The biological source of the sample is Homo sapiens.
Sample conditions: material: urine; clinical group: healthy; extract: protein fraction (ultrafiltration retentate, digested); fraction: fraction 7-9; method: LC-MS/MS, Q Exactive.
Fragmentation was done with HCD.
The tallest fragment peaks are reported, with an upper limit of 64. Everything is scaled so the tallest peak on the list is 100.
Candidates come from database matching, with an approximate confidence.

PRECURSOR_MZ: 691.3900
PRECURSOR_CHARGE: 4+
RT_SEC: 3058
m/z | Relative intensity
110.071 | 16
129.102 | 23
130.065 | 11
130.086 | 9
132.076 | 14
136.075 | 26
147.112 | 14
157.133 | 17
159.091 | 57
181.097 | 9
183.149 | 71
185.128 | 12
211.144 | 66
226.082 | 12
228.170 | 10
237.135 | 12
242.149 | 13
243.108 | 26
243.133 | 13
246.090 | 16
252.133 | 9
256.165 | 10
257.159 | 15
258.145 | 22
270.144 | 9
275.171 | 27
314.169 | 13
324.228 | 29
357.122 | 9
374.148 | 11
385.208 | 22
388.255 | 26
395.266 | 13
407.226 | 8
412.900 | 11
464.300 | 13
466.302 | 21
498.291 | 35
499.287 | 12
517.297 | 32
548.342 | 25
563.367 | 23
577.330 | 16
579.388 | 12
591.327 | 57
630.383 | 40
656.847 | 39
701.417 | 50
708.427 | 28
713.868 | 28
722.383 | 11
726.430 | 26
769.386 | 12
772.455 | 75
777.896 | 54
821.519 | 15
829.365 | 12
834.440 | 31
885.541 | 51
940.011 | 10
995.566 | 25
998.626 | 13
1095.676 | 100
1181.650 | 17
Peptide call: VKHVVYPTAWMNQLPLLAAIEIQK
Certainty: 99%
Chemical formula: C130H208N32O32S; Calculated mass: 2761.5353 Da; Error: -1.6 ppm; Explained intensity: 85%; Residues whose order the peaks leave open: V1-K2, H3-V4, P7-A9
Interpreted peaks:
  1095.676 y10
  772.455 y7
  211.144 b2-NH3
  159.091 immonium W
  591.327 b10²⁺
  777.896 b13²⁺
  885.541 y8
  701.417 y6
  630.383 y5
  656.847 b11²⁺
  498.291 b9²⁺
  517.297 y4
  834.440 b14²⁺
  324.228 internal LPL
  713.868 b12²⁺
  275.171 y2
  243.108 internal NQ
  388.255 y3
  136.075 immonium Y
  726.430 b6
  548.342 y10²⁺
  995.566 b9
  129.102 y1-H2O
  563.367 b5
  385.208 internal AAIE
  258.145 y2-NH3
  466.302 internal PLLAA
  1181.650 b10
  157.133 internal LA-CO
  110.071 immonium H
  246.090 internal MN
  257.159 y2-H2O
  147.112 y1
  998.626 y9
  314.169 internal AIE
  395.266 internal PLLA
  464.300 b4
  242.149 internal QL
  243.133 internal IE
  579.388 internal PLLAAI
  185.128 internal LA
  499.287 y4-H2O
  237.135 internal HV
  769.386 b13-NH3²⁺
  374.148 internal MNQ
  228.170 b2
  256.165 internal LAA
  252.133 internal PTA-H2O
  270.144 internal PTA
  130.086 y1-NH3